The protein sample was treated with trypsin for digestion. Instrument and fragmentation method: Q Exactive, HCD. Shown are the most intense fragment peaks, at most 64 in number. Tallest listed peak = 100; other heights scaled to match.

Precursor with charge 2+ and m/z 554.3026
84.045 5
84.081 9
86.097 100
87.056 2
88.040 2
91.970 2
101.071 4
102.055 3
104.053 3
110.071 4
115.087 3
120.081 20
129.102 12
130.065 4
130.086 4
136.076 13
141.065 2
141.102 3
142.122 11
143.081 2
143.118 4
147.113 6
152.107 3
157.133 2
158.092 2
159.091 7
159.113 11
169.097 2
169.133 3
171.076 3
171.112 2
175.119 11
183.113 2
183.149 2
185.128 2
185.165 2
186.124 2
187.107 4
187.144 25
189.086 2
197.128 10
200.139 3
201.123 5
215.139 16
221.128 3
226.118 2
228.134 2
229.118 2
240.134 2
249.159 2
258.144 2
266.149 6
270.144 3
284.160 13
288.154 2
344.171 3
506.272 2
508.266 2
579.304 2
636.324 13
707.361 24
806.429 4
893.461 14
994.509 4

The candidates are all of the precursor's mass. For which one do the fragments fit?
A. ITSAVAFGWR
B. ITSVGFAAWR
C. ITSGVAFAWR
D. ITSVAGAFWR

D, namely ITSVAGAFWR. Matched b and y fragment ions: 6 for A, 6 for B, 6 for C and 9 for D.

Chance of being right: 0.99
Peak annotations:
86.097: immonium L/I
120.081: immonium F
143.118: internal VA-CO
158.092: y1-NH3
159.091: immonium W
159.113: internal SV-CO
169.097: internal SV-H2O
171.076: internal TS-H2O
171.112: internal VA
175.119: y1
187.107: internal SV
187.144: a2
189.086: internal TS
197.128: b2-H2O
215.139: b2
228.134: internal VAG
240.134: internal SVA-H2O
258.144: internal SVA
270.144: internal TSV-H2O
284.160: b3-H2O
288.154: internal TSV
344.171: y2-NH3
508.266: y3
579.304: y4
636.324: y5
707.361: y6
806.429: y7
893.461: y8
994.509: y9